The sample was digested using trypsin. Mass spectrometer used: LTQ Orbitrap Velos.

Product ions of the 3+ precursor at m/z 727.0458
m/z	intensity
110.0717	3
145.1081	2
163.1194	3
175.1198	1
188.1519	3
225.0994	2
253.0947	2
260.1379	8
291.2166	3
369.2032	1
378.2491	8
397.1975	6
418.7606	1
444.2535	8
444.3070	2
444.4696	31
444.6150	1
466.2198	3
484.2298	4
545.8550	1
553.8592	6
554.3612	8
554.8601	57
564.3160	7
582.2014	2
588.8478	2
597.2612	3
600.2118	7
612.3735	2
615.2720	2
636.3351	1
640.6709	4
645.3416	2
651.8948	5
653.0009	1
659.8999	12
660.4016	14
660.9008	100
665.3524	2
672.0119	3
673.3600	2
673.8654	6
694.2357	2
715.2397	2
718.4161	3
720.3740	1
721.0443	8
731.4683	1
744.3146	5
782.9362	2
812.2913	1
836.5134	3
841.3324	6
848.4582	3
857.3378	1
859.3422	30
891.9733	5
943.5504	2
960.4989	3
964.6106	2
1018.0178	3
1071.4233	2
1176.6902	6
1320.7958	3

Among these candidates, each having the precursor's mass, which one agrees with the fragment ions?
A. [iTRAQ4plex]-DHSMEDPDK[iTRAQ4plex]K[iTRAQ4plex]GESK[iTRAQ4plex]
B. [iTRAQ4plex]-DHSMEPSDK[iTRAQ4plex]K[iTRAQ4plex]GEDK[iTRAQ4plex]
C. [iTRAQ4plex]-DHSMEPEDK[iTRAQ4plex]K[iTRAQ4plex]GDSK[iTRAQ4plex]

[iTRAQ4plex]-DHSMEDPDK[iTRAQ4plex]K[iTRAQ4plex]GESK[iTRAQ4plex], labeled A. How many b and y ions match? 21 for A, 12 for B and 13 for C.

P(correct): 99%
Matched peaks: 110.0717 [H immonium]; 145.1081 [cleaved tag]; 225.0994 [HS internal]; 260.1379 [b1]; 291.2166 [y1]; 369.2032 [a2]; 378.2491 [y2]; 397.1975 [b2]; 418.7606 [y5^2]; 466.2198 [b3-H2O]; 484.2298 [b3]; 545.8550 [y6-H2O^2]; 554.8601 [y6^2]; 564.3160 [y4]; 597.2612 [b4-H2O]; 612.3735 [y7^2]; 615.2720 [b4]; 640.6709 [y13^3]; 651.8948 [y8-H2O^2]; 660.9008 [y8^2]; 718.4161 [y9^2]; 721.0443 [parent-H2O^3]; 731.4683 [K[iTRAQ4plex]K[iTRAQ4plex]GE internal]; 744.3146 [b5]; 782.9362 [y10^2]; 836.5134 [y5]; 841.3324 [b6-H2O]; 848.4582 [y11^2]; 859.3422 [b6]; 891.9733 [y12^2]; 943.5504 [PDK[iTRAQ4plex]K[iTRAQ4plex]GE internal]; 960.4989 [y13^2]; 1071.4233 [b8]; 1320.7958 [y8]